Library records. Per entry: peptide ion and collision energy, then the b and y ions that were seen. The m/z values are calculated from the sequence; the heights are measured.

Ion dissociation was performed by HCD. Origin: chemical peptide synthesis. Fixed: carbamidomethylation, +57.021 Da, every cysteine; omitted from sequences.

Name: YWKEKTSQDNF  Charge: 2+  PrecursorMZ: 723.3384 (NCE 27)
166.086 11 y1
280.129 14 y2
350.150 50 b2
395.156 7 y3
526.264 7 b8++
548.767 25 y9++
583.777 18 b9++
607.287 18 b4
640.799 36 b10++
641.807 36 y10++
711.294 7 y6
735.382 7 b5
836.430 7 b6
839.389 14 y7
923.462 7 b7
968.432 50 y8
1051.521 14 b8
1096.527 100 y9
1166.548 18 b9

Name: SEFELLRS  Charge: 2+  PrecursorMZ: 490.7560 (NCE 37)
217.082 44 b2
262.151 11 y2
364.150 4 b3
375.235 17 y3
488.319 55 y4
617.362 52 y5
764.430 100 y6
875.462 5 b7
893.473 4 y7

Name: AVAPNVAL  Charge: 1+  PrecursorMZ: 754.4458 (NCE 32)
171.113 11 b2
203.139 3 y2
242.150 7 b3
453.246 42 b5
513.303 100 y5
552.314 35 b6
584.340 21 y6
623.351 10 b7

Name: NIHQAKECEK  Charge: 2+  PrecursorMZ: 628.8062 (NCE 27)
147.113 7 y1
228.134 5 b2
276.155 4 y2
365.193 18 b3
436.186 6 y3
446.713 2 y7++
493.252 8 b4
515.243 100 y8++
555.753 7 b9++
564.289 7 b5
565.229 6 y4
571.785 11 y9++
692.384 2 b6
693.324 8 y5
764.361 18 y6
821.426 2 b7
892.419 20 y7
981.457 2 b8
1029.478 20 y8
1110.500 5 b9

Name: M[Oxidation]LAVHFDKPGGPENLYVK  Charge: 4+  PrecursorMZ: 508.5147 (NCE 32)
147.113 95 y1
246.181 55 y2
261.127 16 b2
261.668 5 y4++
332.164 11 b3
409.245 55 y3
431.232 16 b4
431.737 24 y7++
488.589 8 y13+++
488.759 18 y9++
503.910 5 b14+++
522.329 29 y4
528.271 11 b9++
534.275 100 y14+++
537.285 32 y10++
567.298 26 y15+++
568.291 13 b5
585.292 13 b11++
590.977 79 y16+++
601.332 13 y11++
628.672 34 y17+++
636.372 47 y5
658.846 34 y12++
698.340 8 b13++
715.360 29 b6
732.380 74 y13++
755.361 21 b14++
765.414 24 y6
800.910 29 y14++
811.903 11 b15++
830.387 11 b7
850.444 5 y15++
862.467 16 y7
976.510 16 y9
1055.534 5 b9
1073.563 42 y10

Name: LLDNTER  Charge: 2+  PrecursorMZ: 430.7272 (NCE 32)
175.119 12 y1
227.175 6 b2
304.162 2 y2
374.185 1 y6++
405.209 5 y3
519.252 35 y4
634.279 100 y5
747.363 40 y6

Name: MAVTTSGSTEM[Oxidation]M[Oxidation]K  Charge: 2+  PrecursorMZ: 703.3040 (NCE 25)
147.113 4 y1
203.085 75 b2
294.148 7 y2
302.153 49 b3
403.201 31 b4
441.184 11 y3
502.207 11 y9++
504.249 11 b5
552.731 18 y10++
570.226 9 y4
591.281 7 b6
602.265 38 y11++
637.784 5 y12++
648.302 4 b7
758.306 18 y6
815.327 64 y7
902.359 84 y8
1003.407 75 y9
1104.455 100 y10
1112.460 4 b11
1203.523 18 y11
1274.560 4 y12

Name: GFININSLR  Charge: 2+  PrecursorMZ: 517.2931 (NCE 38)
175.119 4 y1
205.097 17 b2
288.203 10 y2
375.235 3 y3
489.278 8 y4
602.362 33 y5
716.405 100 y6
829.489 35 y7

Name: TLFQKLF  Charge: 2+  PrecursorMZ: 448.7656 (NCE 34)
166.086 33 y1
215.139 85 b2
279.170 11 y2
341.700 8 y5++
362.207 4 b3
398.242 25 y6++
407.265 100 y3
490.266 3 b4
535.324 28 y4
618.361 4 b5
682.392 57 y5
731.445 7 b6
795.476 3 y6

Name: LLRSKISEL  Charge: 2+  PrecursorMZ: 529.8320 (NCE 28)
132.102 12 y1
227.175 6 b2
261.145 9 y2
299.705 2 b5++
348.177 18 y3
356.247 5 b6++
383.277 8 b3
399.763 14 b7++
416.748 2 y7++
461.261 4 y4
464.285 94 b8++
473.290 100 y8++
598.404 30 b5
676.388 5 y6
711.488 75 b6
798.520 29 b7
832.489 7 y7
927.562 13 b8
945.573 9 y8

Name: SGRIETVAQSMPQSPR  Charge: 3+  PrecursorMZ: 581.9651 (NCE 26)
272.172 2 y2
292.661 28 y5++
359.204 2 y3
372.206 2 b7++
407.725 7 b8++
471.754 6 b9++
487.262 3 y4
515.270 14 b10++
543.289 2 b5
584.315 100 y5
644.336 6 b6
715.356 11 y6
743.405 19 b7
802.388 23 y7
814.442 18 b8
930.446 8 y8
942.500 7 b9
1029.532 12 b10
1160.573 6 b11

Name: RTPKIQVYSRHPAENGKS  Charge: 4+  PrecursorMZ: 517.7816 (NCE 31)
106.050 27 y1
234.145 6 y2
242.156 10 b4++
258.156 7 b2
267.630 3 y5++
291.166 3 y3
298.698 14 b5++
351.674 13 y7++
362.727 4 b6++
405.209 3 y4
410.575 6 b10+++
412.261 7 b7++
420.204 3 y8++
456.262 18 b11+++
483.304 35 b4
488.613 7 b12+++
491.580 4 y13+++
493.793 1 b8++
498.254 6 y9++
512.292 31 b13+++
529.274 8 y14+++
534.252 54 y5
541.771 6 y10++
555.306 28 b14+++
593.320 41 b15+++
596.388 11 b5
605.289 3 y6
612.327 100 b16+++
615.359 11 b10++
623.302 28 y11++
655.026 32 b17+++
672.836 25 y12++
683.889 31 b11++
702.342 7 y7
736.866 13 y13++
767.934 7 b13++
793.408 1 y14++
832.455 4 b14++
889.476 3 b15++
917.987 3 b16++

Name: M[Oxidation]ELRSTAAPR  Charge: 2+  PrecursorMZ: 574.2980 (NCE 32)
175.119 17 y1
436.259 100 y8++
602.326 17 y6
876.424 25 b8